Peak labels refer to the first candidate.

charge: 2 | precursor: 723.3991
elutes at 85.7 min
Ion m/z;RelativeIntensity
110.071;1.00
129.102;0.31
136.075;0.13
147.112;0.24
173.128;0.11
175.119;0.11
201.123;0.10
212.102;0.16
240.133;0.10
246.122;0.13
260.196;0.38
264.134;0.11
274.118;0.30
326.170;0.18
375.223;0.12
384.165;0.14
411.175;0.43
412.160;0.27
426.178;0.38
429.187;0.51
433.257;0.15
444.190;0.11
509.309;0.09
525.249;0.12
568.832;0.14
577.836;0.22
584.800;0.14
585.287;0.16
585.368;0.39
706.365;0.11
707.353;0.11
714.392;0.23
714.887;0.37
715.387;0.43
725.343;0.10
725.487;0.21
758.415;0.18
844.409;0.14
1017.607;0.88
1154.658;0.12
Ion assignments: imm H at 110.07; y1-H2O at 129.10; imm Y at 136.08; y1 at 147.11; y2 at 260.20; a2 at 264.13; b2-H2O at 274.12; internal-PLD at 326.17; y3 at 375.22; b3-H2O at 411.18; b3-NH3 at 412.16; b3 at 429.19; internal-HPVV at 433.26; y9^2 at 509.31; y10-H2O^2 at 568.83; y10^2 at 577.84; b10-H2O^2 at 584.80; b10-NH3^2 at 585.29; b6-H2O at 706.37; b6-NH3 at 707.35; prec-H2O^2 at 714.39; prec-NH3^2 at 714.89; prec-NH3^2+i at 715.39; b7-NH3 at 844.41; y9 at 1017.61; y10 at 1154.66
Sequence: QYHPVVHPLDLK (almost certain)
Mods: none | Theoretical neutral mass: 1444.7827 Da | From protein: Kinetochore-associated protein NSL1 homolog (NSL1, Q96IY1) | Protein positions: 150-161 | Species: Homo sapiens | Neutral mass: 1444.784 Da | Residues whose order the peaks leave open: Q1-Y2, P4-L9

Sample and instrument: The sample was prepared from Homo sapiens. Sample conditions: strain: K562; treatment: none (nuclear proteome); extract: nuclear extract, FASP digest; method: label-free, SAX fractionation; fraction: SAX pH 11. Proteins were subjected to digestion with trypsin. How were the ions fragmented? By HCD.